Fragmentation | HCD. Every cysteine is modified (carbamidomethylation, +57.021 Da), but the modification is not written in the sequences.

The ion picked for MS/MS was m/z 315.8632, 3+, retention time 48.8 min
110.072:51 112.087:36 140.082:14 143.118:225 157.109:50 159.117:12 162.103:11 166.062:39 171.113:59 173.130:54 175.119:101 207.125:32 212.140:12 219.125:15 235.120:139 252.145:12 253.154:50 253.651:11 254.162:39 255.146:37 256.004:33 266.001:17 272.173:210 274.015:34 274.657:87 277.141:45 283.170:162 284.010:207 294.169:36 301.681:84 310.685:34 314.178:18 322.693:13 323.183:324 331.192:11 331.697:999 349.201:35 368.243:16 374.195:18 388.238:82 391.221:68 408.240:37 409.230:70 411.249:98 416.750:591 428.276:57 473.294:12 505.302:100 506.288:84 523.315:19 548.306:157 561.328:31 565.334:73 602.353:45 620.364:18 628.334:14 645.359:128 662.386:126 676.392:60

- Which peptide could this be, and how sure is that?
  LGLPHRPR
Confidence: confident, 99%

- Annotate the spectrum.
  y1: 175.119
y2: 272.173
y3: 428.276
y4: 565.334
y4++: 283.170
y5: 662.386
y5++: 331.697
y6++: 388.238
y7++: 416.750
b2: 171.113
y1-H2O: 157.109
y2-H2O: 254.162
y2-NH3: 255.146
y3-NH3: 411.249
y4-NH3: 548.306
y4-NH3++: 274.657
y5-NH3: 645.359
y5-NH3++: 323.183
y7-NH3++: 408.240
a2: 143.118
parent++: 473.294
int PH-CO: 207.125
int PH: 235.120
int HR: 294.169
int PHR: 391.221
imm(H): 110.072
imm(R-NH3): 112.087

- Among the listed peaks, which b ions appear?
  b2.

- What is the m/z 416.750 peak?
  Ion: y7++. m/z: 416.750. Corresponds to the last 7 residues (GLPHRPR), charge 2+.

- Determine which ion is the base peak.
  It is y5++ at m/z 331.697: the last 5 residues (PHRPR), charge 2+.